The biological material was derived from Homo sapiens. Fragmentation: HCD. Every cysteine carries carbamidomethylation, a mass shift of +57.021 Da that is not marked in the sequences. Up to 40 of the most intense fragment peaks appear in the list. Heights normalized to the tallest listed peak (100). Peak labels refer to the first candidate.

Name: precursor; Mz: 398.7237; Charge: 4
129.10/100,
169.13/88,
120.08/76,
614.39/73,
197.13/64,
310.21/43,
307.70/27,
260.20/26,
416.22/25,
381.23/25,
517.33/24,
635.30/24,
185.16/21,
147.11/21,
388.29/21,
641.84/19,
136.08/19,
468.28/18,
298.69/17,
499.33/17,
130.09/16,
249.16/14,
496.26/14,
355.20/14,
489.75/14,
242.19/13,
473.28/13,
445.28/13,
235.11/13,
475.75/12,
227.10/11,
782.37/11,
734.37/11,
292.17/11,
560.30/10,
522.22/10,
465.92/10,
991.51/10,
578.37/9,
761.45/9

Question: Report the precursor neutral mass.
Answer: With 1.00728 as the proton mass, (m/z − 1.00728) × 4 = 1590.866 Da.

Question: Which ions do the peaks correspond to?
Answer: 147.11 [y1+], 260.20 [y2+], 388.29 [y3+], 517.33 [y4+], 614.39 [y5+], 307.70 [y5++], 761.45 [y6+], 381.23 [y6++], 991.51 [y8+], 496.26 [y8++], 560.30 [y9++], 641.84 [y10++], 465.92 [y11+++], 197.13 [b2+], 310.21 [b3+], 473.28 [b4+], 416.22 [b7++], 489.75 [b8++], 129.10 [y1-H2O+], 130.09 [y1-NH3+], 242.19 [y2-H2O+], 499.33 [y4-H2O+], 298.69 [y5-H2O++], 169.13 [a2+], 445.28 [a4+], 227.10 [int PE], 292.17 [int YK], 355.20 [int PEK], 468.28 [int PEKL], 522.22 [int YKDD], 120.08 [imm(F)], 136.08 [imm(Y)]

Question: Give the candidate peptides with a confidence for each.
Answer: {"PVLYKDDFPEKLK": "99%"}

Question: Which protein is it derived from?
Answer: Exostosin-2 (EXT2, Q93063), residues 698 to 710.

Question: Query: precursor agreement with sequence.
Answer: The theoretical m/z is 398.7237, which gives an error of 0.0 ppm.

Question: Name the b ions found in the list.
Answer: b2, b3, b4, b7 and b8.